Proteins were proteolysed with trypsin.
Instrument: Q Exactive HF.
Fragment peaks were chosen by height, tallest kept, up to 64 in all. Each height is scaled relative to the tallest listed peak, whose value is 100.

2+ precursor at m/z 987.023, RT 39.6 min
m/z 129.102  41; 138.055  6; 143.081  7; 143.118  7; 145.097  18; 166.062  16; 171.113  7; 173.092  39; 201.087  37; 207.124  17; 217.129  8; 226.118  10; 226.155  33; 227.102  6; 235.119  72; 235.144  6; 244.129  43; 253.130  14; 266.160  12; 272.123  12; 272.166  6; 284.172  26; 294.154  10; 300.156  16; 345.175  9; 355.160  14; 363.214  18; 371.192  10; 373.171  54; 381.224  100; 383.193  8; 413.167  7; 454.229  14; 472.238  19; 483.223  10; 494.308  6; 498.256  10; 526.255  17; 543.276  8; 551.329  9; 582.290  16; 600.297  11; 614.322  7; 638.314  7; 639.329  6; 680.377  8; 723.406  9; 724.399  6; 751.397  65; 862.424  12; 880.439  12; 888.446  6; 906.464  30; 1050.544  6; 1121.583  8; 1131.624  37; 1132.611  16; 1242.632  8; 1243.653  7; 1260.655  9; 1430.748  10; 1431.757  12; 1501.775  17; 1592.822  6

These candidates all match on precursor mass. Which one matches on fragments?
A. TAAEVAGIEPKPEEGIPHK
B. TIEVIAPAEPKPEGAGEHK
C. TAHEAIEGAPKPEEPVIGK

A.

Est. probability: 99%
Annotation: y2 = 284.172 | y3 = 381.224 | y4 = 494.308 | y5 = 551.329 | y6 = 680.377 | y8 = 906.464 | y10 = 1131.624 | y11 = 1260.655 | y13 = 1430.748 | y14²⁺ = 751.397 | b2 = 173.092 | b3 = 244.129 | b4 = 373.171 | b5 = 472.238 | b6 = 543.276 | b7 = 600.297 | b16 = 1592.822 | y1-H2O = 129.102 | y2-H2O = 266.160 | y3-H2O = 363.214 | y8-H2O = 888.446 | y11-H2O = 1242.632 | b3-H2O = 226.118 | b4-H2O = 355.160 | b5-H2O = 454.229 | b7-H2O = 582.290 | b11-NH3 = 1050.544 | a2 = 145.097 | a4 = 345.175 | int(AA) = 143.081 | int(VA-CO) = 143.118 | int(VA) = 171.113 | int(AE) = 201.087 | int(PH-CO) = 207.124 | int(PK) = 226.155 | int(EP) = 227.102 | int(PH) = 235.119 | int(AAE) = 272.123 | int(AEV) = 300.156 | int(AAEV) = 371.192 | int(PEEG) = 413.167 | int(PKPEEG) = 638.314 | y13 iso1 = 1431.757